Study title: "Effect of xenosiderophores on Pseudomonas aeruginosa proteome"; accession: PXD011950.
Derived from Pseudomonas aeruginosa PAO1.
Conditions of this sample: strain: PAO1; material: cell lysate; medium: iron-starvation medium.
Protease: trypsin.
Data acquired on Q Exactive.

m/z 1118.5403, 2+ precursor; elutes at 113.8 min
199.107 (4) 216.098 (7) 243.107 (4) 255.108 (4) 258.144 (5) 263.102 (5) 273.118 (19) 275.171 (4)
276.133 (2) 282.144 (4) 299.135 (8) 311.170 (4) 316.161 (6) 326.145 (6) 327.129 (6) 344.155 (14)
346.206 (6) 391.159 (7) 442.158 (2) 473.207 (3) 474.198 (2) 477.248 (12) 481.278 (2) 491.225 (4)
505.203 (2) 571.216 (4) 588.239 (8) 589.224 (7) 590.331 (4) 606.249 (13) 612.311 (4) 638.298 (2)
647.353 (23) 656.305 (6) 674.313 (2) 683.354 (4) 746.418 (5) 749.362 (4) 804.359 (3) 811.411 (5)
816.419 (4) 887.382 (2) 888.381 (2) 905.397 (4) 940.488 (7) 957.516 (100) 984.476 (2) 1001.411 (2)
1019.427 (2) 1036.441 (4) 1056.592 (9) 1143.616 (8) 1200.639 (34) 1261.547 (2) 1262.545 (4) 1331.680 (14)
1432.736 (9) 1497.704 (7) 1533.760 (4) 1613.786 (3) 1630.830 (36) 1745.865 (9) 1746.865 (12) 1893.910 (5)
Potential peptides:
1. TNGAFDPTTMGSVPNVGLMAQK (99%)
Molecular formula: C95H154N26O32S2; Explained intensity: 87%; From protein: Isocitrate dehydrogenase [NADP] (idh, Q9I0L4); Position in protein: 395-416; Taxon: Pseudomonas aeruginosa; Order taken from the database: T1-N2, P14-N15, Q21-K22
Explained peaks: {"199.11": "int PT", "216.10": "b2", "243.11": "int NGA", "255.11": "b3-H2O", "258.14": "y2-NH3", "263.10": "int FD", "273.12": "b3", "275.17": "y2", "276.13": "int GAF", "311.17": "int VPN", "316.16": "a4", "326.15": "b4-H2O", "327.13": "b4-NH3", "344.16": "b4", "346.21": "y3", "391.16": "int GAFD", "473.21": "b5-H2O", "474.20": "b5-NH3", "477.25": "y4", "481.28": "int PNVGL", "491.23": "b5", "588.24": "b6-H2O", "589.22": "b6-NH3", "590.33": "y5", "606.25": "b6", "612.31": "int PNVGLM", "647.35": "y6", "746.42": "y7", "804.36": "b8", "887.38": "b9-H2O", "888.38": "b9-NH3", "905.40": "b9", "940.49": "y9-NH3", "957.52": "y9", "1036.44": "b10", "1056.59": "y10", "1143.62": "y11", "1200.64": "y12", "1261.55": "b13-H2O", "1262.55": "b13-NH3", "1331.68": "y13", "1432.74": "y14", "1533.76": "y15", "1613.79": "y16-NH3", "1630.83": "y16", "1745.87": "y17", "1746.87": "y17 isotope"}